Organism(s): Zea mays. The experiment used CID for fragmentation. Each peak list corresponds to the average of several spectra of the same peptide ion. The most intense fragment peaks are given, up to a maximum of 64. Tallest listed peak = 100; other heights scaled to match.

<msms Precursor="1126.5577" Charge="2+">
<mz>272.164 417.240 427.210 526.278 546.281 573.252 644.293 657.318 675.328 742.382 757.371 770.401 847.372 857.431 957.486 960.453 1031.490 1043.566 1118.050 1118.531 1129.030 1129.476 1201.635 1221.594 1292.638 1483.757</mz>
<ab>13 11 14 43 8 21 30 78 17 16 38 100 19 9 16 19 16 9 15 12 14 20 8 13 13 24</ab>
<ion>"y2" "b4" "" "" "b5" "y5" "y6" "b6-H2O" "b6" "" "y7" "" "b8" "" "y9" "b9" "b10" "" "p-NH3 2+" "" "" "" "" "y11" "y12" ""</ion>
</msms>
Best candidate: AVFVEEGDIATYTVLAADDPR, 0.99
PTMs: none
Molecular formula: C100H154N24O35
Intensity explained: 55%
Backbone bonds with an ion: 11 of 20
From protein: Isoflavone reductase homolog IRL (IRL, P52580)
Protein positions: 187-207
Species: Zea mays
Residues the ladder does not order: A1-V4, G7-D8, T11-Y12, T13-V14, A17-D19, P20-R21